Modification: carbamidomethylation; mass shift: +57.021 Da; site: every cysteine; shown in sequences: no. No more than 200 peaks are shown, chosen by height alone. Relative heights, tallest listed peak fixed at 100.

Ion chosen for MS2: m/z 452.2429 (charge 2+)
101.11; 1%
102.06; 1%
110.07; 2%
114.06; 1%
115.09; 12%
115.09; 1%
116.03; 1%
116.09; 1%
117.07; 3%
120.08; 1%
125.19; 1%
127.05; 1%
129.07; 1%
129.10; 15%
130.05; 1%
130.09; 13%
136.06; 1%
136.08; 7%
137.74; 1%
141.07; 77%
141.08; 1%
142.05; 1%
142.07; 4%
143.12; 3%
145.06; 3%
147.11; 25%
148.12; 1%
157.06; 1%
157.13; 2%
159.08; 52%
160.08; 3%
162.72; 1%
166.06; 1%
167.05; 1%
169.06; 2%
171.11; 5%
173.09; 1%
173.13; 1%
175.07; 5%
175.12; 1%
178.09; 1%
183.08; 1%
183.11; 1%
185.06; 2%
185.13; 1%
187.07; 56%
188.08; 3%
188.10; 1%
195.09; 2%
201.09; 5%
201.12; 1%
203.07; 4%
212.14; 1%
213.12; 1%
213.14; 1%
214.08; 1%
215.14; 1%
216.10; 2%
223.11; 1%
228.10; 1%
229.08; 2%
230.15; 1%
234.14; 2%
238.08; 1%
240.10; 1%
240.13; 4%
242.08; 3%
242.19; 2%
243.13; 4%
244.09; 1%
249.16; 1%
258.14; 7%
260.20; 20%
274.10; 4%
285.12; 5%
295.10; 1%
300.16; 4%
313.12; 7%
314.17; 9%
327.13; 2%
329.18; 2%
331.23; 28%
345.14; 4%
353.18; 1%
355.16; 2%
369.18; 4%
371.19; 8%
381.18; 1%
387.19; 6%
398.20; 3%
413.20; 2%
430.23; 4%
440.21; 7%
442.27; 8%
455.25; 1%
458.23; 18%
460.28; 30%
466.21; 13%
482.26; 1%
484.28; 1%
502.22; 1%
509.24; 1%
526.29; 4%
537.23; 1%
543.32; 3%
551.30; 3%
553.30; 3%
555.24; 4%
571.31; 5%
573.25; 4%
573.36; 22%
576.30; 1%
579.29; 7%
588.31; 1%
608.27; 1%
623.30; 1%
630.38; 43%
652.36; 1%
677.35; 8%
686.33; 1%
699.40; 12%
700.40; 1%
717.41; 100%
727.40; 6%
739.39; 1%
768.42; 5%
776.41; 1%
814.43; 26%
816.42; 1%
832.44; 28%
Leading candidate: ADSGLEALK
Estimated probability: 99%
Other contenders: nothing close
Modified residues: none
Chemical formula: C38H66N10O15
Explained intensity: 69%
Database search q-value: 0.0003
Protein match: Variant surface glycoprotein MITAT 1.2 (P26332)
Location: 102-110
Organism: Trypanosoma brucei
Precursor neutral mass: 902.471 Da
Stretches of unproven order: none
Explained peaks: 101.11 immonium K, 102.06 immonium E, 117.07 internal-SG-CO, 127.05 internal-SG-H2O, 129.10 y1-H2O, 130.09 y1-NH3, 143.12 internal-GL-CO, 145.06 internal-SG, 147.11 y1, 148.12 y1 iso1, 157.13 internal-AL-CO, 159.08 a2, 160.08 a2 iso1, 169.06 b2-H2O, 171.11 internal-GL, 173.09 internal-EA-CO, 175.07 internal-DS-CO, 183.08 internal-EA-H2O, 185.06 internal-DS-H2O, 185.13 internal-AL, 187.07 b2, 188.08 b2 iso1, 201.09 internal-EA, 203.07 internal-DS, 215.14 internal-LE-CO, 240.13 internal-SGL-H2O, 242.19 y2-H2O, 243.13 internal-LE, 258.14 internal-SGL, 260.20 y2, 274.10 b3, 300.16 internal-GLE, 313.12 b4-H2O, 314.17 internal-LEA, 331.23 y3, 371.19 internal-GLEA, 387.19 internal-SGLE, 442.27 y4-H2O, 460.28 y4, 555.24 b6-H2O, 573.25 b6, 573.36 y5, 630.38 y6, 699.40 y7-H2O, 717.41 y7, 814.43 y8-H2O, 832.44 y8

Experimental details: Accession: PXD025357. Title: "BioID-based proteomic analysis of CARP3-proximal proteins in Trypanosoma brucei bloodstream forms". Sample origin: Trypanosoma brucei. Recorded for this sample: material: cells; time: bloodstream form. Protease for the digest: trypsin. Recorded on Q Exactive. These are deconvoluted peaks, so an ion of higher charge, the precursor included, can appear at its 1+ m/z.